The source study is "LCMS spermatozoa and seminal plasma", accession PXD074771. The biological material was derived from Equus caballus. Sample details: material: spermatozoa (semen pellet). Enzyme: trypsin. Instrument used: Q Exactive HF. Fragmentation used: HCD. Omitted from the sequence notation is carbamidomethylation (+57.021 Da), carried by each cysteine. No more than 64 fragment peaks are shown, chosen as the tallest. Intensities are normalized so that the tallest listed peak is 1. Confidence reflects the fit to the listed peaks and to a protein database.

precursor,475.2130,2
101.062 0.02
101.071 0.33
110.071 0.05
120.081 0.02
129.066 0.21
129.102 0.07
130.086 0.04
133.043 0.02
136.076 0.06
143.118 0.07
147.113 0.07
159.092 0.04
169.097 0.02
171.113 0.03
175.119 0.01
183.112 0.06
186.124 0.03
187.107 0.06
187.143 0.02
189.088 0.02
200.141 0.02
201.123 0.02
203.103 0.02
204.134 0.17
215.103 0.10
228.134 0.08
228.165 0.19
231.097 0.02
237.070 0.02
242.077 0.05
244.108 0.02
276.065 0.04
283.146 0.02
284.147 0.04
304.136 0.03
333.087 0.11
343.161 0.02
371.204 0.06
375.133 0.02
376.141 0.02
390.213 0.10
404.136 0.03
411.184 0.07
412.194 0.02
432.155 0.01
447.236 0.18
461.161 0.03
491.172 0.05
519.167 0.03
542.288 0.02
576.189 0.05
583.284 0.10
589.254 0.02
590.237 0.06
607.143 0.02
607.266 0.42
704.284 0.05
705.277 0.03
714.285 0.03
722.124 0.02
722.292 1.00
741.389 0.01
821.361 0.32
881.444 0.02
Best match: GAVDCGWGK (confidence 0.99)
Mods: only the fixed ones | Monoisotopic mass: 948.4124 Da | Error: -1.0 ppm | Cleavages seen: 7 of 8 | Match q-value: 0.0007 | Residues whose order the peaks leave open: G1-A2
Peak labels:
| m/z | ion |
|---|---|
| 101.071 | a2 |
| 129.066 | b2 |
| 129.102 | y1-H2O |
| 130.086 | y1-NH3 |
| 133.043 | imm C(cam) |
| 143.118 | internal AV-CO |
| 147.113 | y1 |
| 159.092 | imm W |
| 171.113 | internal AV |
| 186.124 | y2-H2O |
| 187.107 | y2-NH3 |
| 200.141 | a3 |
| 204.134 | y2 |
| 215.103 | internal VD |
| 228.134 | b3 |
| 244.108 | internal GW |
| 276.065 | internal DC |
| 304.136 | y5^2 |
| 333.087 | internal DCG |
| 343.161 | b4 |
| 375.133 | internal VDC |
| 390.213 | y3 |
| 404.136 | internal CGW |
| 411.184 | y7^2 |
| 432.155 | internal VDCG |
| 447.236 | y4 |
| 461.161 | internal CGWG |
| 519.167 | internal DCGW |
| 590.237 | y5-NH3 |
| 607.266 | y5 |
| 704.284 | y6-H2O |
| 722.292 | y6 |
| 821.361 | y7 |